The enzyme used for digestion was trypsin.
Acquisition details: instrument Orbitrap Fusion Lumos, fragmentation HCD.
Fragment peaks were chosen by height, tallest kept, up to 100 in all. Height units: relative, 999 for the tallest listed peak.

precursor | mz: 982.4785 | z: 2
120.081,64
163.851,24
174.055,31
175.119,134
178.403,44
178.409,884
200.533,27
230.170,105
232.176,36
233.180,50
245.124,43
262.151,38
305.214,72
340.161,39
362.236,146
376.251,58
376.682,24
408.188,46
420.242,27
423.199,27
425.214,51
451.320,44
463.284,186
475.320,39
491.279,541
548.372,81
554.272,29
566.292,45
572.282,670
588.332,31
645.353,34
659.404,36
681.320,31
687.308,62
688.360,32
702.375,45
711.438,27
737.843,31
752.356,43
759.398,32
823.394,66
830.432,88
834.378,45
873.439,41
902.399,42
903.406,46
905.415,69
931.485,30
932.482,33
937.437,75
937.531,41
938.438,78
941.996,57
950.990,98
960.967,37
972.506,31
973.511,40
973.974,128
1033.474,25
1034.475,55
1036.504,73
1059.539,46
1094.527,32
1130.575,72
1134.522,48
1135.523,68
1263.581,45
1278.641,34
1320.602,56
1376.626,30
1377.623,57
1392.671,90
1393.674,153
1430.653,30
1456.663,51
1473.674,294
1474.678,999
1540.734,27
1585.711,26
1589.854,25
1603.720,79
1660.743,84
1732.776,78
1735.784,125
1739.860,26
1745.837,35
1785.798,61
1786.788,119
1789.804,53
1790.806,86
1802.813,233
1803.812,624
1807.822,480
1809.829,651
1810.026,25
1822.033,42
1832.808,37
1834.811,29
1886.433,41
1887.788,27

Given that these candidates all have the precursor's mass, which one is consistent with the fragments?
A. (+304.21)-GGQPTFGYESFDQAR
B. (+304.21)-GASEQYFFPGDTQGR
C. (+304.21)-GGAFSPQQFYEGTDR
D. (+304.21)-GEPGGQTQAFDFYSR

The answer is (+304.21)-GEPGGQTQAFDFYSR, option D. How many b and y ions does each candidate match? 4 for A, 3 for B, 5 for C and 21 for D.

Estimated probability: 99%
Ion assignments:
ion	m/z
y4	572.28
b2	491.28
y13	1473.67
a2	463.28
b11 isotope	1393.67
b1	362.24
y1	175.12
b11	1392.67
b6	830.43
intact tag	305.21
b9	1130.58
y7	905.42
y9 isotope	1135.52
imm(F)	120.08
y5	687.31
y3	425.21
y9	1134.52
y3-NH3	408.19
b8	1059.54
b5	702.38
y6	834.38
y2-NH3	245.12
int(PGGQ)	340.16
y2	262.15
b4	645.35
b7 isotope	932.48
b3	588.33
y12	1376.63
b7	931.49
y4-H2O	554.27
y8	1033.47